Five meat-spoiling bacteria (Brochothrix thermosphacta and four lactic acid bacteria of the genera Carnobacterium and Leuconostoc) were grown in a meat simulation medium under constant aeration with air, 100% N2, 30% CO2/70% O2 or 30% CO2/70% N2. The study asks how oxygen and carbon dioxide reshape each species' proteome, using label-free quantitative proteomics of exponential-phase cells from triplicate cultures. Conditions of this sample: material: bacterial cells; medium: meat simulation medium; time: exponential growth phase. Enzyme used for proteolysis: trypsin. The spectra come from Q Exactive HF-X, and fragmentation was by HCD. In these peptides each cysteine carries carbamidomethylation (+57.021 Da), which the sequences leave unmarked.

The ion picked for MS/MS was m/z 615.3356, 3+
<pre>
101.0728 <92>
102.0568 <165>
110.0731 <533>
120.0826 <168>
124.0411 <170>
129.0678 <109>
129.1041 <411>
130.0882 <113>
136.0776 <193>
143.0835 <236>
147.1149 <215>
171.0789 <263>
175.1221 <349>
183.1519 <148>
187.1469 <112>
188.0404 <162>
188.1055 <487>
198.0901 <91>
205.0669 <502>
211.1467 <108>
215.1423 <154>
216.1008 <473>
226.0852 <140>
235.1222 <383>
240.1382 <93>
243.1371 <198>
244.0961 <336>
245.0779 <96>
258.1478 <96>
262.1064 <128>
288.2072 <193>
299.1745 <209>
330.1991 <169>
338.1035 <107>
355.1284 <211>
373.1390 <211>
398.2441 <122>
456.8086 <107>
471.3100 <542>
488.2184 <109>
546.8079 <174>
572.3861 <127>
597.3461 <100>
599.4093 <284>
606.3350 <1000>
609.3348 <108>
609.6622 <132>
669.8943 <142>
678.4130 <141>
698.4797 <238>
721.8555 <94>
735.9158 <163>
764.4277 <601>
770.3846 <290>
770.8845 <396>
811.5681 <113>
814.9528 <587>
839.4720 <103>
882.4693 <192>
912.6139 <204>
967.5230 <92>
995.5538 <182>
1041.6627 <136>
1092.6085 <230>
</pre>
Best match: NTTGDQWETLVKPAKR
Confidence: confident, 99%
Chemical formula: C80H130N24O26 | Precursor mass error: +14.2 ppm | From protein: S-adenosylmethionine:tRNA ribosyltransferase-isomerase (queA, A0AAW9K4V4) | Position in protein: 87-102 | Precursor neutral mass: 1842.985 Da
What each peak is:
- 764.4277: y13²⁺
- 814.9528: y14²⁺
- 471.3100: y4
- 188.1055: a2
- 216.1008: b2
- 175.1221: y1
- 599.4093: y5
- 698.4797: y6
- 912.6139: y8
- 102.0568: imm E
- 735.9158: y12²⁺
- 669.8943: y11-NH3²⁺
- 1041.6627: y9
- 609.6622: precursor-NH3³⁺
- 811.5681: y7
- 609.3348: precursor-H2O³⁺
- 456.8086: y8²⁺
- 101.0728: imm Q
- 198.0901: b2-H2O